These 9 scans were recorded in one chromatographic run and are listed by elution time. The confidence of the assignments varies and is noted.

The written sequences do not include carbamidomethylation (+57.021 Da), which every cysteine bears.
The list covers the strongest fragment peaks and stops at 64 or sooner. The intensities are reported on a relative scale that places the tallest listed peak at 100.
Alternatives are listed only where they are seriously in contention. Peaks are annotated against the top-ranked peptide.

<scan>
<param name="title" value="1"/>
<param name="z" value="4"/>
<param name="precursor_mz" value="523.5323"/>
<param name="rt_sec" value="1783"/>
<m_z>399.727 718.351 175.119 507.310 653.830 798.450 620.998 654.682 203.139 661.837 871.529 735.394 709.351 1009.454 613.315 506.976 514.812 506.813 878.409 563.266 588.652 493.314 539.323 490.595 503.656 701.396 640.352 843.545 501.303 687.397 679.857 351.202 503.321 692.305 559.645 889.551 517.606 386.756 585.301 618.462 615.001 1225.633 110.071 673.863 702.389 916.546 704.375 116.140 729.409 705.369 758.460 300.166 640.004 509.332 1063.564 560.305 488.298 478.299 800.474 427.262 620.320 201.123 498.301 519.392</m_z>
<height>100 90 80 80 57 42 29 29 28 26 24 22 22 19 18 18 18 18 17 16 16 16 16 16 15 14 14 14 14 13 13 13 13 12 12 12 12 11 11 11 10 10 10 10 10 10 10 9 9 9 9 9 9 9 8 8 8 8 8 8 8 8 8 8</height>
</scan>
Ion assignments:
| m/z | ion |
|---|---|
| 175.119 | y1 |
| 701.396 | y6 |
| 351.202 | y6^2 |
| 798.450 | y7 |
| 399.727 | y7^2 |
| 1225.633 | y12 |
| 613.315 | y12^2 |
| 661.837 | y13^2 |
| 559.645 | y16^3 |
| 588.652 | y17^3 |
| 620.998 | y18^3 |
| 654.682 | y19^3 |
| 735.394 | b15-18^2 |
| 203.139 | a2 |
| 539.323 | int PSPK(me2)T |
Peptide matches:
1) (me2)-TTPSPK(me2)TPPGSGEPPK(me2)SGER: 40%

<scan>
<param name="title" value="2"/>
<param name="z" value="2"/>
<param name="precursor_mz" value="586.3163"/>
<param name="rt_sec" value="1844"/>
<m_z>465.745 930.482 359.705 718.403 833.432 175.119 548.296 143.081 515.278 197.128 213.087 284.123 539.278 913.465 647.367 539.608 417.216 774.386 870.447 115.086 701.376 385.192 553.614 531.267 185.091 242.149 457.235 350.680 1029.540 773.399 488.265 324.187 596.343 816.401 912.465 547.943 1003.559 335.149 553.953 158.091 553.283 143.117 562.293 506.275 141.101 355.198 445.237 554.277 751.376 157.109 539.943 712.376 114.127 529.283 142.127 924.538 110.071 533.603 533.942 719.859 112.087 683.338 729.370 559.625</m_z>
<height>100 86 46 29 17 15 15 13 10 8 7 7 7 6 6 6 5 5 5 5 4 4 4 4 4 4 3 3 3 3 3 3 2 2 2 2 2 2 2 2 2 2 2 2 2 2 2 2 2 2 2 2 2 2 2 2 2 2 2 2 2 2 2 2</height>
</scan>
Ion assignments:
| m/z | ion |
|---|---|
| 175.119 | y1 |
| 335.149 | y2 |
| 548.296 | y4 |
| 647.367 | y5 |
| 324.187 | y5^2 |
| 718.403 | y6 |
| 359.705 | y6^2 |
| 833.432 | y7 |
| 417.216 | y7^2 |
| 930.482 | y8 |
| 465.745 | y8^2 |
| 1029.540 | y9 |
| 515.278 | y9^2 |
| 143.081 | b2 |
| 242.149 | b3 |
| 157.109 | y1-18 |
| 158.091 | y1-17 |
| 531.267 | y4-17 |
| 701.376 | y6-17 |
| 816.401 | y7-17 |
| 912.465 | y8-18 |
| 913.465 | y8-17 |
| 457.235 | y8-17^2 |
| 506.275 | y9-18^2 |
| 115.086 | a2 |
| 185.091 | int PD-28 |
| 197.128 | int VP |
| 213.087 | int PD |
| 284.123 | int PDA |
| 596.343 | int PDAVGK(me2) |
| 112.087 | immonium R-17 |
Peptide matches:
1) AAVPDAVGK(me2)CR: 85%

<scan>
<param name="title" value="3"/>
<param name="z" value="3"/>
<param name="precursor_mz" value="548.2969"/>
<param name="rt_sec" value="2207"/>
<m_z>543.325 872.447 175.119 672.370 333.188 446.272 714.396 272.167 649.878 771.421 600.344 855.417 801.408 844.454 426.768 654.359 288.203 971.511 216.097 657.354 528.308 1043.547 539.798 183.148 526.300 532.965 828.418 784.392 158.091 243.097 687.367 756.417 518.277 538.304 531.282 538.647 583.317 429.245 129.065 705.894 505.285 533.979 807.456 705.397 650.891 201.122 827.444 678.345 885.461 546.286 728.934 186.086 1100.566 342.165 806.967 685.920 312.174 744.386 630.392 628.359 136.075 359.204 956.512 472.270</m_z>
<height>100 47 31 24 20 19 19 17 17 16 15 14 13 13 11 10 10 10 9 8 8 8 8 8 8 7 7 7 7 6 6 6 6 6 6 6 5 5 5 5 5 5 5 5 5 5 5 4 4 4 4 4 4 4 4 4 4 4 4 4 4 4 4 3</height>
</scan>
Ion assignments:
| m/z | ion |
|---|---|
| 175.119 | y1 |
| 333.188 | y3 |
| 446.272 | y4 |
| 543.325 | y5 |
| 272.167 | y5^2 |
| 672.370 | y6 |
| 771.421 | y7 |
| 956.512 | y10 |
| 1043.547 | y11 |
| 649.878 | y13^2 |
| 714.396 | y14^2 |
| 216.097 | b2 |
| 600.344 | b5 |
| 687.367 | b6 |
| 744.386 | b7 |
| 801.408 | b8 |
| 872.447 | b9 |
| 971.511 | b10 |
| 1100.566 | b11 |
| 158.091 | y1-17 |
| 429.245 | y4-17 |
| 526.300 | y5-17 |
| 654.359 | y6-18 |
| 705.397 | y14-18^2 |
| 705.894 | y14-17^2 |
| 583.317 | b5-17 |
| 784.392 | b8-17 |
| 855.417 | b9-17 |
| 844.454 | a9 |
| 129.065 | int GA |
| 186.086 | int GGA |
Peptide matches:
1) TNEVK(me2)SGGAVEPLGTR: 85%

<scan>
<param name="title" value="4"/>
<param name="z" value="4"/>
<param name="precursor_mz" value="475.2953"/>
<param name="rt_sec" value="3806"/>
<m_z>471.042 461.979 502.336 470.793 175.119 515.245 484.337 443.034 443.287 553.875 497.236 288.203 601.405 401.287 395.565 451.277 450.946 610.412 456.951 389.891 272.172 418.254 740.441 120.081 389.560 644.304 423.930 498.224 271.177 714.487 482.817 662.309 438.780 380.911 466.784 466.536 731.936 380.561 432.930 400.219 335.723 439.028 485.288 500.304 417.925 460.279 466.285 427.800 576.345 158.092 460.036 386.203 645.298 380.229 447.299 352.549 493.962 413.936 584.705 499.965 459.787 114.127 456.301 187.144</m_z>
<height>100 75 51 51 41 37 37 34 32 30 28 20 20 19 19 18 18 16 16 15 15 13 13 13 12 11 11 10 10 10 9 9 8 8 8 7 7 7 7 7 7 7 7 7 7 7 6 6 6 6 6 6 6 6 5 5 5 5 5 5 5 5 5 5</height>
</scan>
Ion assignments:
| m/z | ion |
|---|---|
| 175.119 | y1 |
| 288.203 | y2 |
| 401.287 | y3 |
| 502.336 | y4 |
| 601.405 | y5 |
| 714.487 | y6 |
| 484.337 | y8^2 |
| 461.979 | y11^3 |
| 443.034 | y14^4 |
| 400.219 | b3 |
| 515.245 | b4 |
| 662.309 | b5 |
| 395.565 | b9^3 |
| 466.285 | b11^3 |
| 499.965 | b12^3 |
| 158.092 | y1-17 |
| 271.177 | y2-17 |
| 553.875 | y9-17^2 |
| 610.412 | y10-17^2 |
| 497.236 | b4-18 |
| 498.224 | b4-17 |
| 644.304 | b5-18 |
| 740.441 | b12-18^2 |
| 470.793 | prec-18^4 |
| 471.042 | prec-17^4 |
| 386.203 | int NK(me2)D |
| 120.081 | immonium F |
| 443.287 | y14^4+i |
| 500.304 | b12^3+i |
Peptide matches:
1) ENK(me2)DFIRPK(me2)LVTIIR: 85%

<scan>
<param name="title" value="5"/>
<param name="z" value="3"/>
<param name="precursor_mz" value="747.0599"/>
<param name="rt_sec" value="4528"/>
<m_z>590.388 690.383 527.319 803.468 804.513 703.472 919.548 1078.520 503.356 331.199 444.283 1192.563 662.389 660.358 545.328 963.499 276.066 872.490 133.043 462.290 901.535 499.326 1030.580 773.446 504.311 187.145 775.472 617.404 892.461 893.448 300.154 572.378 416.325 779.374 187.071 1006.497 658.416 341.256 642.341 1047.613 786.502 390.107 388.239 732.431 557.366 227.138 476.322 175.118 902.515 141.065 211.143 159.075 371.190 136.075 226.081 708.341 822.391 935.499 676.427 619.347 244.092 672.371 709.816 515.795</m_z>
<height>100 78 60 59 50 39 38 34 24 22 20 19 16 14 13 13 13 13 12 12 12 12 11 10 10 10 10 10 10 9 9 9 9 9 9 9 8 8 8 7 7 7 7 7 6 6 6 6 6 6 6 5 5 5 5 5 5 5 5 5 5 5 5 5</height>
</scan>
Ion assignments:
| m/z | ion |
|---|---|
| 416.325 | y3 |
| 503.356 | y4 |
| 590.388 | y5 |
| 703.472 | y6 |
| 804.513 | y7 |
| 919.548 | y8 |
| 1047.613 | y9 |
| 187.071 | b2 |
| 300.154 | b3 |
| 371.190 | b4 |
| 527.319 | b5 |
| 690.383 | b6 |
| 803.468 | b7 |
| 963.499 | b8 |
| 1078.520 | b9 |
| 1192.563 | b10 |
| 572.378 | y5-18 |
| 786.502 | y7-18 |
| 901.535 | y8-18 |
| 902.515 | y8-17 |
| 1030.580 | y9-17 |
| 515.795 | y9-17^2 |
| 672.371 | b6-18 |
| 709.816 | b12-17^2 |
| 159.075 | a2 |
| 499.326 | a5 |
| 662.389 | a6 |
| 775.472 | a7 |
| 935.499 | a8 |
| 244.092 | int QD |
| 276.066 | int CD |
| 331.199 | int SSK(me2) |
| 341.256 | int LAK(me2) |
| 390.107 | int CDN |
| 444.283 | int ISSK(me2) |
| 133.043 | immonium C(cam) |
| 136.075 | immonium Y |
Peptide matches:
1) ADLAK(me2)YICDNQDTISSK(me2)LK: 75%
2) ADLAK(me2)YICDNQDTISSKLK(me2): 15%

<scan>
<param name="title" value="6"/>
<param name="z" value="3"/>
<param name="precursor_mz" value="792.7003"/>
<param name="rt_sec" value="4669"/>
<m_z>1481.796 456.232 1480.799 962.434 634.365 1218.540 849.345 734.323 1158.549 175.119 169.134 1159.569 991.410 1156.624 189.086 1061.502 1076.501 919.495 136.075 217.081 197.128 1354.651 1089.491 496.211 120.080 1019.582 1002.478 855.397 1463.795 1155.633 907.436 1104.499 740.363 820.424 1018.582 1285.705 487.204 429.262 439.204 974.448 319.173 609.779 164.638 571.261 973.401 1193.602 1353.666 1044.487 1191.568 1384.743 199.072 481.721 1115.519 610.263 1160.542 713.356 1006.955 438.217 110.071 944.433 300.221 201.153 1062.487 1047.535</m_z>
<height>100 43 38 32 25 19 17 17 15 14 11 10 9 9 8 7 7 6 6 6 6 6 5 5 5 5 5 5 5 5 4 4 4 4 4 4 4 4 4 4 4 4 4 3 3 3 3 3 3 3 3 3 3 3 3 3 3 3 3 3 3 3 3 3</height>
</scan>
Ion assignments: none
Peptide matches: no reliable match

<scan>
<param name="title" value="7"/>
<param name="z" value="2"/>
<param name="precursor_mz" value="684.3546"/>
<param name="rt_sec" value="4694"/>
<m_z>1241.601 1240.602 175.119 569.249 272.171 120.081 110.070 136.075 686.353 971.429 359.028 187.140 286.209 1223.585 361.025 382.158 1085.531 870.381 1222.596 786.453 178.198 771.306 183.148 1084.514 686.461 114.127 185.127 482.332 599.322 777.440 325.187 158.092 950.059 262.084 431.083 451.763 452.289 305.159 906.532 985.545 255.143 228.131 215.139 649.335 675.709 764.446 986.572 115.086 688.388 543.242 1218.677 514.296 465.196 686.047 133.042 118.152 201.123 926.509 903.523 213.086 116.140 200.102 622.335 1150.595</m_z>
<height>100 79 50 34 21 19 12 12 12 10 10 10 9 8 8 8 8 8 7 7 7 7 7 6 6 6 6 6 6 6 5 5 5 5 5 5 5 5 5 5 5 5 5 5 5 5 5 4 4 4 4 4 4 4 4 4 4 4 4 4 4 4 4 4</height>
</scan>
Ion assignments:
| m/z | ion |
|---|---|
| 175.119 | y1 |
| 569.249 | y4 |
| 771.306 | y6 |
| 870.381 | y7 |
| 971.429 | y8 |
| 1084.514 | y9 |
| 1240.602 | y11 |
| 185.127 | b2 |
| 158.092 | y1-17 |
| 305.159 | y2-17 |
| 465.196 | y3-17 |
| 1222.596 | y11-18 |
| 1223.585 | y11-17 |
| 120.081 | immonium F |
| 133.042 | immonium C(cam) |
| 1241.601 | y11+i |
Peptide matches:
1) (me2)-VGVLTVSDSCFR: 90%

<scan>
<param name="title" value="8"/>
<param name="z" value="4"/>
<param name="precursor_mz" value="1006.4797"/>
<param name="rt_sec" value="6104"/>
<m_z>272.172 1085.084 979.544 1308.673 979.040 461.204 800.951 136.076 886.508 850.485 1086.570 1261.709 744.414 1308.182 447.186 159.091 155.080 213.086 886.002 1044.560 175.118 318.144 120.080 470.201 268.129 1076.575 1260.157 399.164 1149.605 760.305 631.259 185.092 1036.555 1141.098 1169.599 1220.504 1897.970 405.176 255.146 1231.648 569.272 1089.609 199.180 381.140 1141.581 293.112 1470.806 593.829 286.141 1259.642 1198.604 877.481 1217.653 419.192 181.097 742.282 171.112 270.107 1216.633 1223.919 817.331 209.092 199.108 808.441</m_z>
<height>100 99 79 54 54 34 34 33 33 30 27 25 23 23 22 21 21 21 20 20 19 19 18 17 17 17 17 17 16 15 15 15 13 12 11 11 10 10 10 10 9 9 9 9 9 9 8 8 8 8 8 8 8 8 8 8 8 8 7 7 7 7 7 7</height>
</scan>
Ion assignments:
| m/z | ion |
|---|---|
| 175.118 | y1 |
| 272.172 | y2 |
| 1044.560 | y9 |
| 744.414 | y13^2 |
| 800.951 | y14^2 |
| 850.485 | y15^2 |
| 886.002 | y16^2 |
| 979.040 | y17^2 |
| 1036.555 | y18^2 |
| 1085.084 | y19^2 |
| 1149.605 | y20^2 |
| 1259.642 | y22^2 |
| 1308.182 | y23^2 |
| 817.331 | b8 |
| 255.146 | y2-17 |
| 877.481 | y16-17^2 |
| 1076.575 | y19-17^2 |
| 1141.098 | y20-17^2 |
| 155.080 | int PG |
| 171.112 | int AV |
| 181.097 | int PT-18 |
| 185.092 | int PS |
| 199.108 | int PT |
| 213.086 | int DP |
| 268.129 | int PST-18 |
| 270.107 | int DPG |
| 286.141 | int PST |
| 293.112 | int YE |
| 318.144 | int PGY |
| 399.164 | int PDW |
| 447.186 | int PGYE |
| 461.204 | int PTFD |
| 470.201 | int PDWA |
| 569.272 | int PDWAV |
| 631.259 | int PSTSEE |
| 120.080 | immonium F |
| 136.076 | immonium Y |
| 159.091 | immonium W |
| 886.508 | y16^2+i |
| 979.544 | y17^2+i |
| 1308.673 | y23^2+i |
Peptide matches:
1) GEPSTSEEEPTFDPGYEPDWAVISTVRPQPHLAEPR with an M+2 precursor: 90%

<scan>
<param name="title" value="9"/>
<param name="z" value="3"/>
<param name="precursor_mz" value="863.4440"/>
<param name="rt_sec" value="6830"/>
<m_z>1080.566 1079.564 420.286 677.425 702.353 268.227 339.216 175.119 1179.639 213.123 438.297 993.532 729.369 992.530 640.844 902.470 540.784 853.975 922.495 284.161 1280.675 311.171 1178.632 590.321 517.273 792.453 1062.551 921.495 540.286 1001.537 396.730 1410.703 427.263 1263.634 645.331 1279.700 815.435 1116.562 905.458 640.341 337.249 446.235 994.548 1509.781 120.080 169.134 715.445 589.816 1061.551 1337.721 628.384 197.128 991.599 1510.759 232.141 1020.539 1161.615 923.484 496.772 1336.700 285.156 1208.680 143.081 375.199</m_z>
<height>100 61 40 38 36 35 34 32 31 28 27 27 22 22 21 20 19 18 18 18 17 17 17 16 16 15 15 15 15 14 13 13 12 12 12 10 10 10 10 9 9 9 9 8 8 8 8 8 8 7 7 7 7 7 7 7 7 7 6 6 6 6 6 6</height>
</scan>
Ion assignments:
| m/z | ion |
|---|---|
| 175.119 | y1 |
| 232.141 | y2 |
| 645.331 | y6 |
| 702.353 | y7 |
| 815.435 | y8 |
| 902.470 | y9 |
| 1001.537 | y10 |
| 1116.562 | y11 |
| 1263.634 | y12 |
| 1410.703 | y13 |
| 1509.781 | y14 |
| 285.156 | b3 |
| 1061.551 | b11-18 |
| 284.161 | int SPV |
| 311.171 | int PVN |
| 120.080 | immonium F |
Peptide matches:
1) (carb)-AVANSSPVNPVVFFDVSIGGQEVGR: 70%

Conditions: The sample under study is from Mus musculus. Proteins were cut into peptides with trypsin. Fragmentation: HCD; instrument: LTQ Orbitrap.